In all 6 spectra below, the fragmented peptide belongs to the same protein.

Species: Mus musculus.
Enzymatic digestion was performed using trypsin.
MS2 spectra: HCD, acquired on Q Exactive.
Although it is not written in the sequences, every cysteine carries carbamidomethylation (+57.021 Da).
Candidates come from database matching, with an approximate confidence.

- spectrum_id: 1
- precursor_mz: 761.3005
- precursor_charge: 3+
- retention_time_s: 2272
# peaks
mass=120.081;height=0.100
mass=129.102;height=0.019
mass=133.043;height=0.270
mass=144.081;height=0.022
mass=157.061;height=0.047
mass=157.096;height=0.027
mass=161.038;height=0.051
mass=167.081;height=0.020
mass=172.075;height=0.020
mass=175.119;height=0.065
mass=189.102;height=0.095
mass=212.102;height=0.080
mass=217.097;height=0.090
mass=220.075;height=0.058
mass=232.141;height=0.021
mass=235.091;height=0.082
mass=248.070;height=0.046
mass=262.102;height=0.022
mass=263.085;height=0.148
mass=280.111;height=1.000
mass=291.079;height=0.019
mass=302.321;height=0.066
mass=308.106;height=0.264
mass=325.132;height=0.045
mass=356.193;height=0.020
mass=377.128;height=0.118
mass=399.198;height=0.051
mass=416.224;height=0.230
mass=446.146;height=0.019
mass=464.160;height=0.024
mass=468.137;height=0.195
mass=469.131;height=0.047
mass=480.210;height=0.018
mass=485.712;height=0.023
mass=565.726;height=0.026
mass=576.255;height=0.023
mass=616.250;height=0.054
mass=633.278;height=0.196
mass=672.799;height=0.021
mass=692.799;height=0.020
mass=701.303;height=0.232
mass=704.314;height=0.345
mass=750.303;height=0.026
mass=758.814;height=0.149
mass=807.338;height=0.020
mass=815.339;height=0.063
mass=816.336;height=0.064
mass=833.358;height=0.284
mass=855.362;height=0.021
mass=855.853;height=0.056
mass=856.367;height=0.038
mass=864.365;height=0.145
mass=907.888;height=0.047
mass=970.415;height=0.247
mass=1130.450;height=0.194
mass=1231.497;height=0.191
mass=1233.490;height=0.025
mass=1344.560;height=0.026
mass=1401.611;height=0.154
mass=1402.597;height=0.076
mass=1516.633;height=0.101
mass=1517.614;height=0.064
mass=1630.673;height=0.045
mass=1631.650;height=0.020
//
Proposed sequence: CFCSPNN(+0.98)GLTCHEAGCPSGR
Estimated confidence: confident, 98%
Peak assignments: {"120.081": "immonium F", "133.043": "a1", "175.119": "y1", "212.102": "int PN", "220.075": "int CS-CO", "232.141": "y2", "248.070": "int CS", "280.111": "a2", "308.106": "b2", "399.198": "y4-NH3", "416.224": "y4", "468.137": "b3", "485.712": "y9²⁺", "565.726": "y10²⁺", "576.255": "y5", "616.250": "y11²⁺", "633.278": "y6", "672.799": "y12²⁺", "701.303": "y13²⁺", "704.314": "y7", "750.303": "y14-NH3²⁺", "758.814": "y14²⁺", "815.339": "y8-H2O", "816.336": "y8-NH3", "833.358": "y8", "855.362": "y16-H2O²⁺", "855.853": "y16-NH3²⁺", "864.365": "y16²⁺", "907.888": "y17²⁺", "970.415": "y9", "1130.450": "y10", "1231.497": "y11", "1401.611": "y13", "1516.633": "y14", "1630.673": "y15"}

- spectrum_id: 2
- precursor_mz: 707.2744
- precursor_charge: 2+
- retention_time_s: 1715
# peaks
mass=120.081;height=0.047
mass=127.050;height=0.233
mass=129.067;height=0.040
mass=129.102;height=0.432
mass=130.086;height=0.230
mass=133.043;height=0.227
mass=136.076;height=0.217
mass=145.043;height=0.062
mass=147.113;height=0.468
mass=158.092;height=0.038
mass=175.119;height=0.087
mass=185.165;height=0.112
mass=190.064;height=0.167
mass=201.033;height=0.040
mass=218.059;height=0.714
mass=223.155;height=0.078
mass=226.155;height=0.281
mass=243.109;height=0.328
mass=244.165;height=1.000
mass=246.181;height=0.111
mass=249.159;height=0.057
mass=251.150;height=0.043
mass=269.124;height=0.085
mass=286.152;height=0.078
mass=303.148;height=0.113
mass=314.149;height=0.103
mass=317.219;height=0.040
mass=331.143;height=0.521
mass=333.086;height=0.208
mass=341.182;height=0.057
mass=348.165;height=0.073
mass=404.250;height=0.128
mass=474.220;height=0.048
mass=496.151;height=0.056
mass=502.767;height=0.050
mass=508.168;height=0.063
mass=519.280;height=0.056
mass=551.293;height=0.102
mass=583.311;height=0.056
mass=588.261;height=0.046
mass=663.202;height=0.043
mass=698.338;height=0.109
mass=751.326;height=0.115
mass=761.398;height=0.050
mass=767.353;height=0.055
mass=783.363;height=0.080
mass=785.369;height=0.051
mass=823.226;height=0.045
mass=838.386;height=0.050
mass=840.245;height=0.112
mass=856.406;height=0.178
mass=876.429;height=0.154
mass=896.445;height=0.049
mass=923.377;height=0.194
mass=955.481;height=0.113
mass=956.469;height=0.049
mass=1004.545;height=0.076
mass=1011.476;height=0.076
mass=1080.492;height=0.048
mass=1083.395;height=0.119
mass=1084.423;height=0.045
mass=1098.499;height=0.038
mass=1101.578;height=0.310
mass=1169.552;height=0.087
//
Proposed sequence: CGLCGDYNDDPK
Estimated confidence: confident, 99%
Peak assignments: {"129.102": "y1-H2O", "130.086": "y1-NH3", "133.043": "a1", "136.076": "immonium Y", "147.113": "y1", "190.064": "a2", "218.059": "b2", "226.155": "y2-H2O", "244.165": "y2", "303.148": "a3", "331.143": "b3", "333.086": "int CGD", "341.182": "y3-H2O", "474.220": "y4", "496.151": "int CGDY", "508.168": "int DYND", "588.261": "y5", "751.326": "y6", "923.377": "y8"}

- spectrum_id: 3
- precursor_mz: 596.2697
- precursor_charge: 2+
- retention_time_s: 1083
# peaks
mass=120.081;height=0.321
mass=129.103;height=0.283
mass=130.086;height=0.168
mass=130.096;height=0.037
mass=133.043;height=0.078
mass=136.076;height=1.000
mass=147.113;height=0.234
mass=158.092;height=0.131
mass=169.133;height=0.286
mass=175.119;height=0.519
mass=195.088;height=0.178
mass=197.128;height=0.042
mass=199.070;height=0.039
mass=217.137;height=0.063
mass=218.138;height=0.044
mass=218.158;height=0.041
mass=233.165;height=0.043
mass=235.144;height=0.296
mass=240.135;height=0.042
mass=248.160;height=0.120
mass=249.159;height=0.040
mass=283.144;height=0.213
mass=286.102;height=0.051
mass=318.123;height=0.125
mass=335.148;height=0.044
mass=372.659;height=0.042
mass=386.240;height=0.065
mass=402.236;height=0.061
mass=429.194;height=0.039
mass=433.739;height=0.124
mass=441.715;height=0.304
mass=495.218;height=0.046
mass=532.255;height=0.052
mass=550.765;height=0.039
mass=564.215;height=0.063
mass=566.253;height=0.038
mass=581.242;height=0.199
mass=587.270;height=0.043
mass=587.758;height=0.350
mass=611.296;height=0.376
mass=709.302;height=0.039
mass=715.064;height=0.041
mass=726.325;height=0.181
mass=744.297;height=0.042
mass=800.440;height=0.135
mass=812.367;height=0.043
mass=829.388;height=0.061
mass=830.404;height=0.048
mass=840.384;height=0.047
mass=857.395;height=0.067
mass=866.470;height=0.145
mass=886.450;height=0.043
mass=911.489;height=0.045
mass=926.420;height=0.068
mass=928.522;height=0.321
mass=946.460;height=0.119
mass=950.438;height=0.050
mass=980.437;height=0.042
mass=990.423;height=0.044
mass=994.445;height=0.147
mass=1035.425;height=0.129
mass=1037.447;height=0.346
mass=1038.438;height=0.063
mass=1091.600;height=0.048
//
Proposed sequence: HGDRDYLCR
Estimated confidence: confident, 99%
Peak assignments: {"133.043": "immonium C(cam)", "136.076": "immonium Y", "158.092": "y1-NH3", "175.119": "y1", "195.088": "b2", "318.123": "y2-NH3", "335.148": "y2", "372.659": "b6²⁺", "429.194": "b7²⁺", "441.715": "y6²⁺", "564.215": "b5-NH3", "581.242": "b5", "587.270": "precursor-H2O²⁺", "587.758": "precursor-NH3²⁺", "611.296": "y4", "709.302": "y5-NH3", "726.325": "y5", "744.297": "b6", "857.395": "b7", "1037.447": "y8-NH3"}

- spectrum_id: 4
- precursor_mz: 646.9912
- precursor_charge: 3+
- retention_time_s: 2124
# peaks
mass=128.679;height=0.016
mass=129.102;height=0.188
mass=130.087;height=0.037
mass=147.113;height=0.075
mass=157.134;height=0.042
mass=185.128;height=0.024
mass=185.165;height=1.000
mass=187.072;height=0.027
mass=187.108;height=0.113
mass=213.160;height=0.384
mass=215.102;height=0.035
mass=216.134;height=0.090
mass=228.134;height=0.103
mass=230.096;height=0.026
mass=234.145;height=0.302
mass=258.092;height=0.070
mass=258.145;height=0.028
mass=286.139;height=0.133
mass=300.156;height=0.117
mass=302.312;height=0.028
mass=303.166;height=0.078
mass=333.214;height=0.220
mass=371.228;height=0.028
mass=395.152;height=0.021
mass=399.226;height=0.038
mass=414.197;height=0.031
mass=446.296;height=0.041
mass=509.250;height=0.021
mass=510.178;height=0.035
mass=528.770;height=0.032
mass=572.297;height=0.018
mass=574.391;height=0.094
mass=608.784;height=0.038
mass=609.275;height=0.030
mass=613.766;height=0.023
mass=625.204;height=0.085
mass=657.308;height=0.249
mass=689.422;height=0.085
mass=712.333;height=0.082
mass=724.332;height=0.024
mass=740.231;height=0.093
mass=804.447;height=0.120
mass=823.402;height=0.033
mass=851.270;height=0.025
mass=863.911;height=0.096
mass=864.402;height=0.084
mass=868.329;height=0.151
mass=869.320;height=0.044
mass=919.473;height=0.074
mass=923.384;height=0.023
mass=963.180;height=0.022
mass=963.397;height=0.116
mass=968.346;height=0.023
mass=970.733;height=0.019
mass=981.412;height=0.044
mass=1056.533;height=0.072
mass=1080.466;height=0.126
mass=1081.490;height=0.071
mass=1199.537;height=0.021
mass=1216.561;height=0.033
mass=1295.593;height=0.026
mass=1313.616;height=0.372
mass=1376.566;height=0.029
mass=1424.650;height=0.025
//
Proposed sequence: VLADVQPCHDN(+0.98)DKIVSK
Estimated confidence: confident, 99%
Peak assignments: {"129.102": "y1-H2O", "130.087": "y1-NH3", "147.113": "y1", "157.134": "int LA-CO", "185.128": "int LA", "185.165": "a2", "187.072": "int AD", "187.108": "int VS", "213.160": "b2", "215.102": "int DV", "216.134": "y2-H2O", "228.134": "int VQ", "230.096": "int PC-CO", "234.145": "y2", "258.092": "int PC", "286.139": "int ADV", "300.156": "int LAD", "333.214": "y3", "371.228": "a4", "395.152": "int PCH", "399.226": "b4", "414.197": "int ADVQ", "446.296": "y4", "510.178": "int PCHD", "528.770": "y9²⁺", "574.391": "y5", "608.784": "y10²⁺", "625.204": "int PCHDN(+0.98)", "657.308": "y11²⁺", "689.422": "y6", "712.333": "y12-H2O²⁺", "740.231": "int PCHDN(+0.98)D", "804.447": "y7", "863.911": "y15²⁺", "919.473": "y8", "1056.533": "y9", "1199.537": "y10-NH3", "1216.561": "y10", "1313.616": "y11", "1424.650": "y12-NH3"}

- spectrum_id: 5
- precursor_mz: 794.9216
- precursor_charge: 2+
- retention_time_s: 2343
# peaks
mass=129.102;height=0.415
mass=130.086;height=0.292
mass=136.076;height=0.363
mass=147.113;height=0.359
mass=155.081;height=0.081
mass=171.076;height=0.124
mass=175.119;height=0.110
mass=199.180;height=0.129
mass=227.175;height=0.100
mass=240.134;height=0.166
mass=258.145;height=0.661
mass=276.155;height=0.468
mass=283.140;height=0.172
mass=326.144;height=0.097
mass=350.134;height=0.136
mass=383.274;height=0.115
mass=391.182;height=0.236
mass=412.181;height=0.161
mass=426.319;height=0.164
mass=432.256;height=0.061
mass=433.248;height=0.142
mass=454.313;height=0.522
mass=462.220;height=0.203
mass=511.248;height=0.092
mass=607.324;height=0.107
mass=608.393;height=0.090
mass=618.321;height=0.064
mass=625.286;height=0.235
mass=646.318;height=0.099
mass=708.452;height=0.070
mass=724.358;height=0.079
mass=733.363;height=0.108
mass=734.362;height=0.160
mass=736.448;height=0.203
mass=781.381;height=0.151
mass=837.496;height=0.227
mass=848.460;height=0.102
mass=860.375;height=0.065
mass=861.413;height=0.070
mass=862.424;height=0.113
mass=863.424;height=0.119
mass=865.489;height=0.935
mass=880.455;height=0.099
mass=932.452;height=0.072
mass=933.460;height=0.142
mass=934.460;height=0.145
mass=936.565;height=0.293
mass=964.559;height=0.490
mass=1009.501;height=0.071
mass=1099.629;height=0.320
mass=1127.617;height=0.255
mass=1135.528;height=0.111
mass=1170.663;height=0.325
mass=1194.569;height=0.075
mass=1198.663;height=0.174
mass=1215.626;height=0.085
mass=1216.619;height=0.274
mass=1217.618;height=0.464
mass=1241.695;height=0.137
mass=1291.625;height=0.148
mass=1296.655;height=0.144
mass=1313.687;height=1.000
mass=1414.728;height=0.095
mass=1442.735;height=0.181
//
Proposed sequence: RLLAPGQEVYADEK
Estimated confidence: confident, 99%
Peak assignments: {"129.102": "y1-H2O", "130.086": "y1-NH3", "136.076": "immonium Y", "147.113": "y1", "155.081": "int PG", "199.180": "int LL-CO", "227.175": "int LL", "258.145": "y2-H2O", "276.155": "y2", "283.140": "int PGQ", "350.134": "int YAD", "383.274": "b3", "391.182": "y3", "412.181": "int PGQE", "426.319": "a4", "433.248": "b8²⁺", "454.313": "b4", "462.220": "y4", "511.248": "int PGQEV", "608.393": "b6", "625.286": "y5", "708.452": "a7", "724.358": "y6", "736.448": "b7", "837.496": "a8", "848.460": "b8-NH3", "865.489": "b8", "936.565": "a9", "964.559": "b9", "1099.629": "a10", "1127.617": "b10", "1135.528": "y10", "1170.663": "a11", "1198.663": "b11", "1296.655": "b12-NH3", "1313.687": "b12", "1414.728": "y13-H2O", "1442.735": "b13"}

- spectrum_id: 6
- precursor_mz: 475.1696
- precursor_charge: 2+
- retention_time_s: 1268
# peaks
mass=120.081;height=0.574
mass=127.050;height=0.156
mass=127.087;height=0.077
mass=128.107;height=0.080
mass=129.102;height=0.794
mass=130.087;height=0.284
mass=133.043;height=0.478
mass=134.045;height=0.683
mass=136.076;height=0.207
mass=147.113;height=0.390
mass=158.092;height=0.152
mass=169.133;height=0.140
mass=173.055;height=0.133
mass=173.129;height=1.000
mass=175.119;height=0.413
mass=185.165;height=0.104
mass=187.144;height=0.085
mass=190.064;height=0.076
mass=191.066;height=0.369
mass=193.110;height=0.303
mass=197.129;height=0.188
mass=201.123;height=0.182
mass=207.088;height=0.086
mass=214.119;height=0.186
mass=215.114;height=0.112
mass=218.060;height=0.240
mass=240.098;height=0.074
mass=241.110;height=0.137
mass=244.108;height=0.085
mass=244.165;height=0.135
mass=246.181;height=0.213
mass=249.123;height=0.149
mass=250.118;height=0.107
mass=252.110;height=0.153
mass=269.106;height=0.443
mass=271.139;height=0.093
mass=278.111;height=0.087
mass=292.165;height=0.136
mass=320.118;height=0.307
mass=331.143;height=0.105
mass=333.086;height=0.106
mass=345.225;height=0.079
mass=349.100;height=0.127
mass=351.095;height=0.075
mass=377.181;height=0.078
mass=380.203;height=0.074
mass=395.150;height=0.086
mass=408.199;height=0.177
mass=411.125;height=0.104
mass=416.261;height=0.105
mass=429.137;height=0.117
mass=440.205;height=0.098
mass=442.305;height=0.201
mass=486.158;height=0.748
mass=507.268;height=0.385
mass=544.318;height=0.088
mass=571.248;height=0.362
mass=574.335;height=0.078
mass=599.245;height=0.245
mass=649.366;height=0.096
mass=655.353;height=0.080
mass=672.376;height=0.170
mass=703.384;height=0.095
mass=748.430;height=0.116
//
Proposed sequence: HMCGLCGD
Estimated confidence: confident, 99%
Peak assignments: {"133.043": "immonium C(cam)", "134.045": "y1", "173.055": "y2-H2O", "191.066": "y2", "241.110": "a2", "269.106": "b2", "331.143": "int CGL", "333.086": "y3-H2O", "349.100": "int MCG", "351.095": "y3", "411.125": "b3-H2O", "429.137": "b3", "486.158": "b4", "571.248": "a5", "599.245": "b5"}

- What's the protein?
  Mucin-2 (Fcgbpl1, E9PVG8).